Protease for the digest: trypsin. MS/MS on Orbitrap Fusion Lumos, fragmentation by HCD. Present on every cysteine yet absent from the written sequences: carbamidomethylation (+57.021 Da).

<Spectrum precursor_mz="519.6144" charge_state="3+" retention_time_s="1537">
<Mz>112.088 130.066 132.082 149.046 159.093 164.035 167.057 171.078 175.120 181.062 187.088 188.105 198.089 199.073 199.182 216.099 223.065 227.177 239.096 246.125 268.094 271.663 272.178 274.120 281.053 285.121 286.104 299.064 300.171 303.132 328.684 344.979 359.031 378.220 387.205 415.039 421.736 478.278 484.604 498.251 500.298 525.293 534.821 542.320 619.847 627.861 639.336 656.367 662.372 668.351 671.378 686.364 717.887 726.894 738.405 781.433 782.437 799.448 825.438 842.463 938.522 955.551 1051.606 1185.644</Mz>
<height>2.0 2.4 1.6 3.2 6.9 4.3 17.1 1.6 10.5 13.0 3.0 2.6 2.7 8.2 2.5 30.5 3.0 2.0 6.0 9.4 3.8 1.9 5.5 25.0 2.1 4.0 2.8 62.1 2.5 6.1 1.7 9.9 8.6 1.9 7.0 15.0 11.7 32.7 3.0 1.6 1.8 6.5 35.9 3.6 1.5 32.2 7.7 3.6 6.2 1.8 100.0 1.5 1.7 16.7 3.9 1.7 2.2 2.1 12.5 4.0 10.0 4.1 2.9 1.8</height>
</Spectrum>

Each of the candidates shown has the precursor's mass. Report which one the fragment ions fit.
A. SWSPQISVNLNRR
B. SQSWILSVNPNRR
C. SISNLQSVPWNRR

B - SQSWILSVNPNRR. Matched b and y ion counts: 2 for A, 15 for B and 1 for C.

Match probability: 99%
Interpreted peaks: {"112.088": "R-NH3 immonium", "159.093": "W immonium", "175.120": "y1", "188.105": "a2", "198.089": "b2-H2O", "199.073": "b2-NH3", "199.182": "internal-IL-CO", "216.099": "b2", "227.177": "internal-IL", "246.125": "internal-SW-CO", "271.663": "y4++", "272.178": "internal-WI-CO", "274.120": "internal-SW", "285.121": "b3-H2O", "286.104": "b3-NH3", "300.171": "internal-WI", "303.132": "b3", "328.684": "y5++", "378.220": "y6++", "387.205": "internal-SWI", "421.736": "y7++", "478.278": "y8++", "525.293": "y4-NH3", "534.821": "y9++", "542.320": "y4", "627.861": "y10++", "639.336": "y5-NH3", "656.367": "y5", "662.372": "y11-H2O++", "671.378": "y11++", "726.894": "y12-NH3++", "738.405": "y6-NH3", "825.438": "y7-NH3", "842.463": "y7", "938.522": "y8-NH3", "955.551": "y8", "1051.606": "y9-NH3"}